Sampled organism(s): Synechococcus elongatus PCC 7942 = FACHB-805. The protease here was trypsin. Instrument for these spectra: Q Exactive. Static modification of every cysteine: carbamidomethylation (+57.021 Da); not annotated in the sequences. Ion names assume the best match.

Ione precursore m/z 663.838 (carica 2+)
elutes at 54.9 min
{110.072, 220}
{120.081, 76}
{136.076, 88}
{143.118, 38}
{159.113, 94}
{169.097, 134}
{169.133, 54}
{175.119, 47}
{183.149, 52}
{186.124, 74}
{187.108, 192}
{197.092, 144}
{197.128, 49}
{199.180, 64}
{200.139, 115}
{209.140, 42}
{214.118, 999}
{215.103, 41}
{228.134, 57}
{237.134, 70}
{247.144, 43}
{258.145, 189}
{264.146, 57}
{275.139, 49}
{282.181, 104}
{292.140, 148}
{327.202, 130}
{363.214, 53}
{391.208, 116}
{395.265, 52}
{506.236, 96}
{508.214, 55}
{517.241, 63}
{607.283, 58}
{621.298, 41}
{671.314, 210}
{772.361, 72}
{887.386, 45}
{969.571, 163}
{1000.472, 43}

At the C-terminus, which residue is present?
Residue: phenylalanine (F).

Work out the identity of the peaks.
517.241 [y4]; 671.314 [y6 +PG]; 772.361 [y7 +T]; 887.386 [y8 +D]; 1000.472 [y9 +I]; 214.118 [b2 +VN]; 327.202 [b3 +I]; 197.092 [b2-NH3]; 186.124 [a2]; 187.108 [VD-CO internal]; 200.139 [NI-CO internal]; 209.140 [HV-CO internal]; 215.103 [VD internal]; 228.134 [NI internal]; 237.134 [HV internal]; 292.140 [PGH internal]; 391.208 [PGHV internal]; 506.236 [PGHVD internal]; 110.072 [immonium H]; 120.081 [immonium F]

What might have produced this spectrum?
VNIIDTPGHVDF
Estimated confidence: 0.99

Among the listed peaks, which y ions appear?
y4, y6, y7, y8 and y9.

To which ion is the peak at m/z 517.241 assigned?
Assignment for m/z 517.241: y4, i.e. the last 4 residues (HVDF), charge 1+.

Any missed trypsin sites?
No.